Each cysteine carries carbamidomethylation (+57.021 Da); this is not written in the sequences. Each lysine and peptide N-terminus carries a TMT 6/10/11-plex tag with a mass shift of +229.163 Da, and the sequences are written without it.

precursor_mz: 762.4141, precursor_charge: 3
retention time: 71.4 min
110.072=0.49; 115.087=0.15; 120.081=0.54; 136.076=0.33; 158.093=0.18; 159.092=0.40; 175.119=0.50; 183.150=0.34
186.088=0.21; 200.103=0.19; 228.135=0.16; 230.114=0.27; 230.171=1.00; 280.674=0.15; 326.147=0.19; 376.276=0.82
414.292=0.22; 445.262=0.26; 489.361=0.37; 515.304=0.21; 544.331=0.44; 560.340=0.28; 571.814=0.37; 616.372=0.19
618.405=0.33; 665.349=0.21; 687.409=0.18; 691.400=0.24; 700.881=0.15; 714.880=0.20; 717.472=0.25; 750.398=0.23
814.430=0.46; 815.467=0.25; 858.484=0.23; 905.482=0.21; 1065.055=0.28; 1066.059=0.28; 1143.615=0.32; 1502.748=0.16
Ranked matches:
1) GEVIRGWDEGVAQLSVGQR (low)
Precursor neutral mass: 2284.220 Da
Peak assignments:
- 158.093: y1-17
- 159.092: immonium W
- 175.119: y1
- 230.171: tag ion
- 515.304: b3
- 571.814: b8^2+
- 858.484: y8
- 905.482: b15-17^2+
- 1143.615: y11

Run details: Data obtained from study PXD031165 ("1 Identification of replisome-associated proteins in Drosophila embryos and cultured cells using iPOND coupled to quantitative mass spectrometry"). Sample: Drosophila melanogaster. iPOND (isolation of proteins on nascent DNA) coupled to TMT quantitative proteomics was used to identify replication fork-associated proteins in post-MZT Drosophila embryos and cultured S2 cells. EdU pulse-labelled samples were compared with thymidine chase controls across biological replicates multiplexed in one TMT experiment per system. Experimental condition: extract: iPOND streptavidin pull-down of EdU-labelled nascent chromatin; multiplexed conditions: EdU pulse and thymidine chase replicates. The digest was prepared with trypsin. Peptide fragmentation: HCD.